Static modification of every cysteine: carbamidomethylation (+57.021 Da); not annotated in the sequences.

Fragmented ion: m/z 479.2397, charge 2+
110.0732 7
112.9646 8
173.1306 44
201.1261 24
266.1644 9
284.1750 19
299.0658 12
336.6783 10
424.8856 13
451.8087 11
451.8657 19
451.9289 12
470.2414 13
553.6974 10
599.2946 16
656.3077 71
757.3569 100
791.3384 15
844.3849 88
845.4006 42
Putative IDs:
#1 LSTGEDAHK [0.99]
Mods: none
Error: +8.9 ppm
Explained intensity: 69%
Backbone bonds with an ion: 5 of 8
From protein: Translation initiation factor eIF2 assembly protein (CDC123, O75794)
Protein positions: 313-321
Organism: Homo sapiens
Neutral mass: 956.465 Da
Residues the ladder does not order: G4-E5, D6-A7, H8-K9
Peak assignments: 757.3569 y7; 844.3849 y8; 656.3077 y6; 173.1306 a2; 201.1261 b2; 284.1750 y2; 470.2414 y4; 266.1644 y2-H2O; 110.0732 imm H

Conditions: The material is from Homo sapiens. Note that fragmentation was by HCD.